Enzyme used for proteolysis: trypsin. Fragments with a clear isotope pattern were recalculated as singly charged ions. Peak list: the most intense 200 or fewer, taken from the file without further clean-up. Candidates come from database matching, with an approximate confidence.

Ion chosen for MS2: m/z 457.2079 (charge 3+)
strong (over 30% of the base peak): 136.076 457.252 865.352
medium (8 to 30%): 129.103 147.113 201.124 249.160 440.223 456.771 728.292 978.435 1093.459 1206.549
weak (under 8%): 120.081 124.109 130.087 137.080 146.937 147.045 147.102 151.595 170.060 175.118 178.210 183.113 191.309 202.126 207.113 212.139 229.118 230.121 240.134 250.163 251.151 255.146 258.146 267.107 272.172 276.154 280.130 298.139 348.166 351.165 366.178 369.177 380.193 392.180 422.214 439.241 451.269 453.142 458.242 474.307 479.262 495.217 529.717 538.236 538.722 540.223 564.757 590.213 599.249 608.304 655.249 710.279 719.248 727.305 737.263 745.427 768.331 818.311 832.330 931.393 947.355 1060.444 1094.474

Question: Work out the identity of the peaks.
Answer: y1 +K at 147.113; y2 +E at 276.154; y4 +C[+57.0215]Y at 599.249; y5 +E at 728.292; y6 +H at 865.352; y7 +L at 978.435; y8 +D at 1093.459; y9 +L at 1206.549; b3 +YLD at 392.180; b7 at 931.393; y1-18 at 129.103; y1-17 at 130.087; y2-18 at 258.146; y5-18 at 710.279; y8-18(2+) at 538.236; b8-18(2+) at 538.722; a2 at 249.160; internal LD-28 at 201.124; internal LD at 229.118; internal LH at 251.151; internal HE at 267.107; internal DLH at 366.178; internal LHE at 380.193; internal EC[+57.0215]Y at 453.142; internal LDLH at 479.262; internal DLHE at 495.217; internal LHEC[+57.0215] at 540.223; imm Y at 136.076; imm Y 13C at 137.080; internal LD-28 13C at 202.126; internal LD 13C at 230.121; a2 13C at 250.163

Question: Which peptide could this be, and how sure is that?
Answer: YLDLHEC[+57.0215]YEK
ID confidence: 0.99
Other possibilities: none

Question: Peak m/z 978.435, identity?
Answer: At m/z 978.435: y7, corresponding to the last 7 residues (LHECYEK), charge 1+.

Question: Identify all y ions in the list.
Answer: y1, y2, y4, y5, y6, y7, y8 and y9.

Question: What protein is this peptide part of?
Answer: SFRICE_005170 (LOC118272931, A0A2H1VSL0, Spodoptera frugiperda), residues 139 to 148; the same sequence is also encoded elsewhere (other genes: 1).

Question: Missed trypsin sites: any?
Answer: No.